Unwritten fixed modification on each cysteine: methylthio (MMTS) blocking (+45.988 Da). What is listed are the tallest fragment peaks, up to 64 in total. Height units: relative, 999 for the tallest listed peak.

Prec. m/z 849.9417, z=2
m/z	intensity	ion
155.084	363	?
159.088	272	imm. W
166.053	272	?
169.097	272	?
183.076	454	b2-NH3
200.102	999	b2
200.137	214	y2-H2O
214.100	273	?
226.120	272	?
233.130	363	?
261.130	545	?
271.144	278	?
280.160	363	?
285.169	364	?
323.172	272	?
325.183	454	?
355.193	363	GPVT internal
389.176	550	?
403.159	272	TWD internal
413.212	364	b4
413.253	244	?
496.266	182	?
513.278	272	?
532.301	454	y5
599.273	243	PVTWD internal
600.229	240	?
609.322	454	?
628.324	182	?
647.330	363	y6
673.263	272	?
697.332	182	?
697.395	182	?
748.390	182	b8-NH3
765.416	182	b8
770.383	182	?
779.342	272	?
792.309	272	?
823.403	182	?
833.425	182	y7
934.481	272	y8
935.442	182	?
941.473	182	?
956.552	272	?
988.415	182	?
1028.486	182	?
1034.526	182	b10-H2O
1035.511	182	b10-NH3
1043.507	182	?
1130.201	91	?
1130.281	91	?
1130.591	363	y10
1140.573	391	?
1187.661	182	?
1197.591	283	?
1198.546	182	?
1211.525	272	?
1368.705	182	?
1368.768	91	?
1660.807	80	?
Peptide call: AQVNVGPVTWDNTVAK
Match confidence: fairly high, 90%
Modified residues: none
Formula: C75H119N21O24
Calculated mass: 1697.8737 Da
Precursor mass error: -2.8 ppm
Backbone bonds with an ion: 7 of 15
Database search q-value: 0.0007
Stretches of unproven order: A1-Q2, V3-N4, V5-G6, P7-V8, N12-K16

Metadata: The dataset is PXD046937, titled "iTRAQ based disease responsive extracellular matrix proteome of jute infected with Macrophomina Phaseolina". The sample was obtained from Corchorus olitorius. The study asks how the extracellular matrix (cell wall) proteome of jute seedlings changes over time after infection with the stem rot fungus Macrophomina phaseolina. An uninfected control and samples taken at 24, 48 and 96 hours post infection were labelled with iTRAQ 4-plex, pooled, split by SCX into eight fractions and analysed by LC-MS/MS, with four biological replicates described. ECM proteins extracted with CaCl2 buffer from seedlings, acetone washed, trypsin digested, iTRAQ 4-plex labelled, pooled, SCX fractionated into 8 fractions, nanoLC-MS/MS on TripleTOF 6600 in IDA mode. Sample details: run type: fraction series; material: seedling extracellular matrix; extract: CaCl2-extracted cell wall proteins; itraq mix: uninfected control (114), Macrophomina phaseolina infected 24 h (115), 48 h (116), 96 h (117); fraction: SCX fraction 8. Proteins were proteolysed with trypsin. The instrument was TripleTOF 6600.